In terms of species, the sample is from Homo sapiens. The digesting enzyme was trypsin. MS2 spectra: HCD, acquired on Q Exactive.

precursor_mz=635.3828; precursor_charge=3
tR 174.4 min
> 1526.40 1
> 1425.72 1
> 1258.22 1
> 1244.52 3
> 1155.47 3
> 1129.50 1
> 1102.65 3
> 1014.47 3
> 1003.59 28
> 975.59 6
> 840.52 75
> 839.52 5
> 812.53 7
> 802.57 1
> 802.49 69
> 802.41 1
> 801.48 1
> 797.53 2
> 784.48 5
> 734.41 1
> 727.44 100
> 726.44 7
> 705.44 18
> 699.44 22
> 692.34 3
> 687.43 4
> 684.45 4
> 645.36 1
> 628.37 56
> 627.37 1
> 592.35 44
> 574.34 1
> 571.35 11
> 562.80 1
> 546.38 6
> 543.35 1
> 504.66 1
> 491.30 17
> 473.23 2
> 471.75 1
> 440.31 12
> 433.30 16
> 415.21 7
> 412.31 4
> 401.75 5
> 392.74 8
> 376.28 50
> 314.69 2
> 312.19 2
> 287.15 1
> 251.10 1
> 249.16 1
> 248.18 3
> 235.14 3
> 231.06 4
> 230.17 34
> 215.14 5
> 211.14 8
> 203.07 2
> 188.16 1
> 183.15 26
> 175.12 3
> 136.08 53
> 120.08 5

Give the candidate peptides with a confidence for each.
[TMT6plex]-PLMGVIYVPLTDK[TMT6plex], very strong, 99%

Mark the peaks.
b5 727.44
b6 840.52
y5 802.49
b4 628.37
Imm-Y 136.08
y1 376.28
y3 592.35
cleaved tag 230.17
b7 1003.59
internal PL-CO 183.15
a5 699.44
y4 705.44
y2 491.30
b2 440.31
b3 571.35
internal PL 211.14
y5-H2O++ 392.74
a6 812.53
a7 975.59
internal LT 215.14
y5-H2O 784.48
y5++ 401.75
a2 412.31
y4-H2O 687.43
b8 1102.65
internal PLT 312.19
y3-H2O 574.34
a3 543.35